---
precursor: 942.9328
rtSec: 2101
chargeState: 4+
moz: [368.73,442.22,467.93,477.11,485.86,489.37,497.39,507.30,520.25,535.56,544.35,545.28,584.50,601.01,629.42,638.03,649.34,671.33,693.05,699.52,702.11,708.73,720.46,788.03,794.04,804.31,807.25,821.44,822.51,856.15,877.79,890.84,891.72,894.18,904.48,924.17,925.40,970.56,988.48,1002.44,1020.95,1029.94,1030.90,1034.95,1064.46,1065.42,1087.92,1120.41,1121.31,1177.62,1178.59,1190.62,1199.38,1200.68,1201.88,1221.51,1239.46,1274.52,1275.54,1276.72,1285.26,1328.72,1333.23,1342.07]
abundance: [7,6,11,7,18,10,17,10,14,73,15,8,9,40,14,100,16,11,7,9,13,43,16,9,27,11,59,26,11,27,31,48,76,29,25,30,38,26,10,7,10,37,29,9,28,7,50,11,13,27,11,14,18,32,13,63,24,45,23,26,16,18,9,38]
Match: (tmt)-APVSSTESVIQS(ph)NTPT(ph)PPPSQPLNETAEEESR 50%; else (tmt)-APVSSTESVIQSNT(ph)PT(ph)PPPSQPLNETAEEESR 35%; else other 15%
The peaks do not settle the modification site.
Species: Homo sapiens
Explained peaks (best match): 497.39 b3, 520.25 y4, 584.50 b4, 601.01 b10++, 638.03 y11++, 649.34 y5, 671.33 b5, 693.05 y12-H2O++, 720.46 y6, 794.04 y14++, 821.44 y7, 822.51 y7 isotope, 890.84 y16++, 970.56 b8-H2O, 988.48 b8, 1020.95 y18-H2O++, 1029.94 y18++, 1064.46 y9, 1065.42 y9 isotope, 1177.62 y10, 1178.59 y10 isotope, 1199.38 b21-H3PO4++, 1200.68 b10, 1274.52 y11, 1275.54 y11 isotope, 1285.26 y22++, 1328.72 b11

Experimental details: Source organism: Homo sapiens. The study asks which protein expression and phosphorylation changes follow microtubule depolymerization by vincristine in G1-phase primary acute lymphoblastic leukemia cells. Elutriated G1 cells were treated with vehicle or vincristine for 12 h, with or without palbociclib pretreatment to block death induction, in biological triplicate and measured by TMT-multiplexed phosphoproteomics and total proteomics. Sample conditions: strain: ALL-5 primary acute lymphoblastic leukemia cells; material: cells (G1 phase, elutriated); health: acute lymphoblastic leukemia; medium: Iscove's Modified Dulbecco's Medium with supplements; extract: phosphopeptide enriched (TiO2 and Fe-NTA). Proteins were cut into peptides with trypsin. Which instrument? Orbitrap Fusion Lumos. Fragment masses are of low resolution, good to about 0.5 m/z.